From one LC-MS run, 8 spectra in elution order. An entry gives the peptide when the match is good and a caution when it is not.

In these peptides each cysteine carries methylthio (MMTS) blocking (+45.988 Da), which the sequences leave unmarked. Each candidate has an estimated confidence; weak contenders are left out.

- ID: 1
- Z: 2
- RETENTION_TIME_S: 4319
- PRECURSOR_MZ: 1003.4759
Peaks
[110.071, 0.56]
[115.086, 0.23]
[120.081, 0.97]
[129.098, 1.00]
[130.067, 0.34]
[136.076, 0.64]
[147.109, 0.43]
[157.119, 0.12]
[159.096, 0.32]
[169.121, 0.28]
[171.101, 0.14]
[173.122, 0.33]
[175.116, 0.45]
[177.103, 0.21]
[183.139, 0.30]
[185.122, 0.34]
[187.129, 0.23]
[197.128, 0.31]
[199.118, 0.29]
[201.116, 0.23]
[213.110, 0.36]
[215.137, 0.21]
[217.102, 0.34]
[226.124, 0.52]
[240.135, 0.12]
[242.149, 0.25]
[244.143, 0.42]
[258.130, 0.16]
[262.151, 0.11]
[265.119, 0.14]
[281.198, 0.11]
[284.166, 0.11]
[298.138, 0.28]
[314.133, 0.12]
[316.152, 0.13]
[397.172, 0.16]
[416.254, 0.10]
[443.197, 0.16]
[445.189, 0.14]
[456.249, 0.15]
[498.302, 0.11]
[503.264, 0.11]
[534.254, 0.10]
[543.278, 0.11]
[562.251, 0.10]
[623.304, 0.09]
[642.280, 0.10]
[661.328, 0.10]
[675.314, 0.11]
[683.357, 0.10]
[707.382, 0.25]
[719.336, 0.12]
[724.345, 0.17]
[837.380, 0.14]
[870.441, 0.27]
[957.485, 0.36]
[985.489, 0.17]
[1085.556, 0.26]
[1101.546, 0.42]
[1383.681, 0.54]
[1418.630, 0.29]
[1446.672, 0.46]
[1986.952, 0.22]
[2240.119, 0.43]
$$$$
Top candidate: DSLELPM[Oxidation]TPEELLEESR isolated at M+2 (moderate)
Identified fragments: 175.12 -> y1; 244.14 -> y2-H2O; 262.15 -> y2; 298.14 -> b3-H2O; 316.15 -> b3; 445.19 -> b4; 675.31 -> y11++; 1101.55 -> y9; 1446.67 -> y12

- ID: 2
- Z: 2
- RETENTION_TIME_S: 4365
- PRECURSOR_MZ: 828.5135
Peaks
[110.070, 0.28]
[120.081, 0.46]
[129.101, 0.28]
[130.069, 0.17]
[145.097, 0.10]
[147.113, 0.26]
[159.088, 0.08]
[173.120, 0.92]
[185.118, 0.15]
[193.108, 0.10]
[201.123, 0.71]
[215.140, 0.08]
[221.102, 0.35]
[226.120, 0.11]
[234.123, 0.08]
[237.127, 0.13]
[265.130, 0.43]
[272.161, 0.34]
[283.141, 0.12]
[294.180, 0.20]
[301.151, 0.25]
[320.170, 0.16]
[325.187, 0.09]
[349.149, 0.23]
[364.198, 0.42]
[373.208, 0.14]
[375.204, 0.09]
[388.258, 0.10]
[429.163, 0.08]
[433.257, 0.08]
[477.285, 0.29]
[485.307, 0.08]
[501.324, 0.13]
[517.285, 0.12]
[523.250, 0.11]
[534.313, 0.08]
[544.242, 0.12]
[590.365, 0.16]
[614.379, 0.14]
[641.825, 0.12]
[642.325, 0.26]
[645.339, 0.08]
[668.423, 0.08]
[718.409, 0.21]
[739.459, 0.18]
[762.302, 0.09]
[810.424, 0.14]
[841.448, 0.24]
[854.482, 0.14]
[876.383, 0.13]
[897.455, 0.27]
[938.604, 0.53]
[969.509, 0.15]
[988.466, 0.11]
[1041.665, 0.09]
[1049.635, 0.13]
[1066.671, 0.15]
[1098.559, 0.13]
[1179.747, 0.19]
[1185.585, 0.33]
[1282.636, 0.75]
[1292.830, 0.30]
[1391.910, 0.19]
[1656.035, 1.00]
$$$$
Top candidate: [Delta:H(2)C(2)]-THVLLQPQVILGIAK (high)
Error: -0.6 ppm
Protein match: Serum albumin 2-like (alb2, A0AAD8GI69)
Identified fragments: 110.07 -> imm. H; 147.11 -> y1; 201.12 -> y2-NH3; 265.13 -> b2; 325.19 -> PQV internal; 364.20 -> b3; 388.26 -> y4; 477.29 -> b4; 590.37 -> b5; 938.60 -> y9; 1049.64 -> y10-NH3; 1066.67 -> y10; 1179.75 -> y11; 1292.83 -> y12; 1391.91 -> y13

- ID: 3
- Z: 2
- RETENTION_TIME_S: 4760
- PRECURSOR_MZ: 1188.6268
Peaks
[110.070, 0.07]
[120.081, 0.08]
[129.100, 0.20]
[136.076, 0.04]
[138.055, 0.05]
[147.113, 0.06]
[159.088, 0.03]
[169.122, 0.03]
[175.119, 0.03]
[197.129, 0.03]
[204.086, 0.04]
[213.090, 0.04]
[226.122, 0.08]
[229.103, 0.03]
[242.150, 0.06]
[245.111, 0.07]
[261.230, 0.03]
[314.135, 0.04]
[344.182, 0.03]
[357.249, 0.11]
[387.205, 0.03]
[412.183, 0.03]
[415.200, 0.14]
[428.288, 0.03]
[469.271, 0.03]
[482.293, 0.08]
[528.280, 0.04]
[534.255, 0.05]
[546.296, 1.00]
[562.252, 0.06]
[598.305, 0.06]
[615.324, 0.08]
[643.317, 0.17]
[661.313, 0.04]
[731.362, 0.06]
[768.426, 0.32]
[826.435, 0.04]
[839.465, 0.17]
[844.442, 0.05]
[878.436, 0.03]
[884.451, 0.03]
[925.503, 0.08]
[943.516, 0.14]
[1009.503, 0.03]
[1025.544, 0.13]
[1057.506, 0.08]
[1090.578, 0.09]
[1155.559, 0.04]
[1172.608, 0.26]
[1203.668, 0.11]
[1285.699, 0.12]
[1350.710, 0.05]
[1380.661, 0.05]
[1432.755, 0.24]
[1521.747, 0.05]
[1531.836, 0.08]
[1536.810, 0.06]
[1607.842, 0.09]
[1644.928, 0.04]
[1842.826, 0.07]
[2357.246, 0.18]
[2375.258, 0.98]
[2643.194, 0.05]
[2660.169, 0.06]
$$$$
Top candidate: ETKKEDLVFIFWAPENAPLK isolated at M+1 (very high)
Protein match: Atlastin-3 (EOD39_18645, A0A444V069)
Identified fragments: 120.08 -> imm. F; 147.11 -> y1; 213.09 -> b2-H2O; 357.25 -> y3; 412.18 -> APEN internal; 428.29 -> y4; 469.27 -> b4-H2O; 731.36 -> b6; 768.43 -> y7; 826.44 -> b7-H2O; 839.47 -> y8; 844.44 -> b7; 925.50 -> b8-H2O; 943.52 -> b8; 1025.54 -> y9; 1090.58 -> b9; 1172.61 -> y10; 1203.67 -> b10; 1285.70 -> y11; 1432.76 -> y12; 1531.84 -> y13; 1536.81 -> b12; 1607.84 -> b13; 1644.93 -> y14; 2375.26 -> p

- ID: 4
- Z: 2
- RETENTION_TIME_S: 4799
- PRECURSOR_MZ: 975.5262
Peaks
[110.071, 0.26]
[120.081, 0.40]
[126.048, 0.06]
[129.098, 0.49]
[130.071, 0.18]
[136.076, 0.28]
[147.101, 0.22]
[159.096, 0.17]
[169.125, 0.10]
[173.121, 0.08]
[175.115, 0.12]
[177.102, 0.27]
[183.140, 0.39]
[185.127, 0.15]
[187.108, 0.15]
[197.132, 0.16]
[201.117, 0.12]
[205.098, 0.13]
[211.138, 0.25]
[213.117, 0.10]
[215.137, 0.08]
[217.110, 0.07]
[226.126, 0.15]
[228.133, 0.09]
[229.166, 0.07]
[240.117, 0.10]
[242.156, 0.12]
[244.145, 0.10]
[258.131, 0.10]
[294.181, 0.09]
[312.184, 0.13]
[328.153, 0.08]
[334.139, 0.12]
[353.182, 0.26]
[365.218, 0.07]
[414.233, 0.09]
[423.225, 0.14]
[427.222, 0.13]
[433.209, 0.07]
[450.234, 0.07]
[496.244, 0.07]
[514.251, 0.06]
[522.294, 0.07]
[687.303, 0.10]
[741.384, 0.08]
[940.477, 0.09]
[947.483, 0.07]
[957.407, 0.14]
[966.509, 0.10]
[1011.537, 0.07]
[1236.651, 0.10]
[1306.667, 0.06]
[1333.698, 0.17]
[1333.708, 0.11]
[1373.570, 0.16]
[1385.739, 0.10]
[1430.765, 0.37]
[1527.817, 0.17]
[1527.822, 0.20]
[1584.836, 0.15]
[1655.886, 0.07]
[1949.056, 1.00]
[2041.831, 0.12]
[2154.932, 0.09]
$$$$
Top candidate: unidentified

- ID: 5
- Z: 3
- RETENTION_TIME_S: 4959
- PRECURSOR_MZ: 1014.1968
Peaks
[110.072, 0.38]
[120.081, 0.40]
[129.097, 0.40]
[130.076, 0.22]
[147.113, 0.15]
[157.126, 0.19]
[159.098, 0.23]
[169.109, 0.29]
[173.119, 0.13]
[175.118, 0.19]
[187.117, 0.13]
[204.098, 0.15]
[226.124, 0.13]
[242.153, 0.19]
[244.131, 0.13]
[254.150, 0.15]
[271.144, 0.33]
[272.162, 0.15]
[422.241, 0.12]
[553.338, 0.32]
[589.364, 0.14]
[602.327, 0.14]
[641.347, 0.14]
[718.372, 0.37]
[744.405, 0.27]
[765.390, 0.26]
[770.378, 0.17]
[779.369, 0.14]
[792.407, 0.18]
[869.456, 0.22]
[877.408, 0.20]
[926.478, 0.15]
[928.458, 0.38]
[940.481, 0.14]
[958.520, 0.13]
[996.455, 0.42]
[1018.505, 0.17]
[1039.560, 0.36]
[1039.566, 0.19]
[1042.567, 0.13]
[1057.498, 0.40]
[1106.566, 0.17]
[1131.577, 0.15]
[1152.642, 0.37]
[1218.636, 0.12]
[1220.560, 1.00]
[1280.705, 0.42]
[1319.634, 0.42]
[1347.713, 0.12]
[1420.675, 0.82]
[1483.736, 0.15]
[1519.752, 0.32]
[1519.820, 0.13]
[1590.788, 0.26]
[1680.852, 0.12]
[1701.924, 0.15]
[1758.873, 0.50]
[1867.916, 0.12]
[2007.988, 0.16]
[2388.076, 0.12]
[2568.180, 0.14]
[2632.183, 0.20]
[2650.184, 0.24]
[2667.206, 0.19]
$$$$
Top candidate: VHKEFEVGLIQPAAVTVYEYYALENR isolated at M+2 (very high)
Protein match: Complement C3-like isoform X1 (C3, A0AAD8CN44)
Identified fragments: 110.07 -> imm. H; 120.08 -> imm. F; 175.12 -> y1; 242.15 -> IQ internal; 254.15 -> AVT-H2O internal; 272.16 -> AVT internal; 602.33 -> y5; 641.35 -> b5; 765.39 -> y6; 770.38 -> b6; 869.46 -> b7; 926.48 -> b8; 928.46 -> y7; 1039.56 -> b9; 1057.50 -> y8; 1152.64 -> b10; 1220.56 -> y9; 1280.71 -> b11; 1319.63 -> y10; 1420.68 -> y11; 1519.75 -> y12; 1519.82 -> b14; 1590.79 -> y13; 1701.92 -> b16-H2O; 1758.87 -> y15

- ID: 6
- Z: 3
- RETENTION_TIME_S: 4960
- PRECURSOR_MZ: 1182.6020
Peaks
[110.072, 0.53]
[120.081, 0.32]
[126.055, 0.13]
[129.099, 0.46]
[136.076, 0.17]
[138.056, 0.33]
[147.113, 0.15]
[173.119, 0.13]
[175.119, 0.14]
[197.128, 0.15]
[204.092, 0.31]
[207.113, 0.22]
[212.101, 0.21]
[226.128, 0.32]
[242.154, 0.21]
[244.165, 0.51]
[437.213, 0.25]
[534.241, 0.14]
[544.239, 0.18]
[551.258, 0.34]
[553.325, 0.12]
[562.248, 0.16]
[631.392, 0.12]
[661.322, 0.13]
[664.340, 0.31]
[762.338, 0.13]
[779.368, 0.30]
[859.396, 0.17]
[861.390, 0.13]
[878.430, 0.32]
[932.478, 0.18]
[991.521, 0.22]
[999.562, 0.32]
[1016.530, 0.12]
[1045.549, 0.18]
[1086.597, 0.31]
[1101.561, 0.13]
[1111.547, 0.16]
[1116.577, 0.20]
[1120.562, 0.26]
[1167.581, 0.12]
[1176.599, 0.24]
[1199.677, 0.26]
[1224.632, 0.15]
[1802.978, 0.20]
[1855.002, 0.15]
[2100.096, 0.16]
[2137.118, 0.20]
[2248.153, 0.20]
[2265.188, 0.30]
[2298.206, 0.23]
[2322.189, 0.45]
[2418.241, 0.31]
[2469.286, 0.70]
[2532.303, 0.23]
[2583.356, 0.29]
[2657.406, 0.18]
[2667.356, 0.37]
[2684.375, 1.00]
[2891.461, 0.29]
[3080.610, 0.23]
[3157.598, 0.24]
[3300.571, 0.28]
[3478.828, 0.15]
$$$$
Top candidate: SFGGDPNSVTIFGESAGGASVSAHILSPLSTGLFHK isolated at M+1 (low)
Identified fragments: 110.07 -> imm. H; 120.08 -> imm. F; 147.11 -> y1; 207.11 -> a2; 999.56 -> y9; 1086.60 -> y10; 1176.60 -> p-NH3+++; 1199.68 -> y11; 2137.12 -> y22; 2248.15 -> y23-H2O; 2583.36 -> y26; 2667.36 -> y27-NH3; 2684.38 -> y27

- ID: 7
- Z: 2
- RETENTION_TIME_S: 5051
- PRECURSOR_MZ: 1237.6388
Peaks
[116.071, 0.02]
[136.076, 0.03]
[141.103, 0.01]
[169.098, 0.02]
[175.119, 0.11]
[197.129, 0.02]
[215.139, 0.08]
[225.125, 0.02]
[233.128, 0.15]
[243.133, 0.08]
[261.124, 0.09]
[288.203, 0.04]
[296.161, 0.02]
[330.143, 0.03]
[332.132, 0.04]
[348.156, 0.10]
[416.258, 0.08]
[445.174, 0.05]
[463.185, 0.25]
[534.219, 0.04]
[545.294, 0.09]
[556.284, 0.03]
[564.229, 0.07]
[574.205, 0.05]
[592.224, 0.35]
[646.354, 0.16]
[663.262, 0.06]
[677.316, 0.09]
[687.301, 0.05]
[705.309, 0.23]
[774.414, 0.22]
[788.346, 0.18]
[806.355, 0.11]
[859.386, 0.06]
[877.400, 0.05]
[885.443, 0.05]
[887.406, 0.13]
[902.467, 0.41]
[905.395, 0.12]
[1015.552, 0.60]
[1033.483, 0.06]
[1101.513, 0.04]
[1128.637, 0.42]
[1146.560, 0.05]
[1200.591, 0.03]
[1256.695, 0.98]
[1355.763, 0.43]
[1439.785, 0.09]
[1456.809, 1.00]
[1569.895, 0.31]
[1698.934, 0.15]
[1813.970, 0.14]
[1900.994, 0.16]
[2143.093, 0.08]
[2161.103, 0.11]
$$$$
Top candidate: no peptide assigned

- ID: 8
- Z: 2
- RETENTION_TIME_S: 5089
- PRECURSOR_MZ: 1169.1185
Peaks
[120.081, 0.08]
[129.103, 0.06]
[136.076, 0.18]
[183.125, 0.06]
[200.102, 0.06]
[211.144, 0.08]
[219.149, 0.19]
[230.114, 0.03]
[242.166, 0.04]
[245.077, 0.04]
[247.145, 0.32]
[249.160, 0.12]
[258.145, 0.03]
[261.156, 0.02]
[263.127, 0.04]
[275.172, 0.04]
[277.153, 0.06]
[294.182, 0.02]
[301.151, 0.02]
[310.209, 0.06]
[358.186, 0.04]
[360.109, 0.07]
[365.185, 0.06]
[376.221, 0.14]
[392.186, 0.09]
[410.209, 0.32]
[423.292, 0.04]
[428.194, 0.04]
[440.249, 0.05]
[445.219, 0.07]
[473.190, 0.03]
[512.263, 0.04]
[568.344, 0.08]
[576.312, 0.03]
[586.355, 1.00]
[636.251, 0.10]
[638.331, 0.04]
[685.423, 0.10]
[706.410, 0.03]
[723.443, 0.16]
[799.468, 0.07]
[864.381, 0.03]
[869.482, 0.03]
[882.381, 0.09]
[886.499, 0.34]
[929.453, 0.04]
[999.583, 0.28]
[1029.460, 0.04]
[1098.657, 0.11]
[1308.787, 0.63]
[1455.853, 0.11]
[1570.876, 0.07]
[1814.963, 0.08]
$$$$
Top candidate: FVYIDEDFPLVISNVPLTQK (moderate)
Identified fragments: 120.08 -> imm. F; 129.10 -> y1-H2O; 136.08 -> imm. Y; 211.14 -> PL internal; 219.15 -> a2; 230.11 -> TQ internal; 245.08 -> DE internal; 247.15 -> b2; 249.16 -> YI-CO internal; 258.15 -> y2-NH3; 275.17 -> y2; 277.15 -> YI internal; 301.15 -> SNV internal; 376.22 -> y3; 410.21 -> b3; 440.25 -> PLTQ internal; 473.19 -> IDED internal; 568.34 -> y5-H2O; 586.36 -> y5; 638.33 -> b5; 685.42 -> y6; 799.47 -> y7; 864.38 -> b7-H2O; 869.48 -> y8-NH3; 882.38 -> b7; 886.50 -> y8; 999.58 -> y9; 1029.46 -> b8; 1098.66 -> y10; 1308.79 -> y12; 1455.85 -> y13; 1570.88 -> y14; 1814.96 -> y16

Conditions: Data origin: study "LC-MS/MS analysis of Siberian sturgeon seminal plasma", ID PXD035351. This one is from Acipenser baerii. Experimental condition: material: seminal plasma; treatment: LH-RH injection. Digest: trypsin. Instrument = Orbitrap Exploris 480.